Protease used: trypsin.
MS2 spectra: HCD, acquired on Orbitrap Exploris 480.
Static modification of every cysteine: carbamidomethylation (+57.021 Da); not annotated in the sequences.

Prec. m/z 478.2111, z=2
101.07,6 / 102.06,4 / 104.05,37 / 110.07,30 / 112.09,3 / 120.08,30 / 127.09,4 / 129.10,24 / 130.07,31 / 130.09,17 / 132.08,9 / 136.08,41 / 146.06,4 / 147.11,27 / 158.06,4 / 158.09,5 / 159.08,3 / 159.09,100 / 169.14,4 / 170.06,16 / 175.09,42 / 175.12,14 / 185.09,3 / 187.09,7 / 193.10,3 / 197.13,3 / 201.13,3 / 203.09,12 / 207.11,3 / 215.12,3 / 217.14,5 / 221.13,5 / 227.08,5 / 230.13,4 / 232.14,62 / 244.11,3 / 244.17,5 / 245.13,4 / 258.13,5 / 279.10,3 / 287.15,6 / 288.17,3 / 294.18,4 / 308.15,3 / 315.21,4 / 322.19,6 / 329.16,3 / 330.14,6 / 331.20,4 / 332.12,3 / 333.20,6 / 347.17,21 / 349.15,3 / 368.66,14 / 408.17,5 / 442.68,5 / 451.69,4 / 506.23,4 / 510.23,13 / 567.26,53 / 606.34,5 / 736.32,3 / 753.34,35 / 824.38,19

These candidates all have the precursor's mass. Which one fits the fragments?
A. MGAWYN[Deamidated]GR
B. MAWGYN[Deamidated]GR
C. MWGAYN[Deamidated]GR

MAWGYN[Deamidated]GR, option B.

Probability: 99%
Peak identities: 104.05 imm M; 112.09 imm R-17; 136.08 imm Y; 158.09 y1-17; 159.09 imm W; 175.09 a2; 175.12 y1; 203.09 b2; 215.12 y2-17; 230.13 int. AW-28; 232.14 y2; 244.11 int. WG; 258.13 int. AW; 279.10 int. YN[Deamidated]; 329.16 y3-18; 330.14 y3-17; 347.17 y3; 368.66 y6-17^2; 510.23 y4; 567.26 y5; 736.32 y6-17; 753.34 y6; 824.38 y7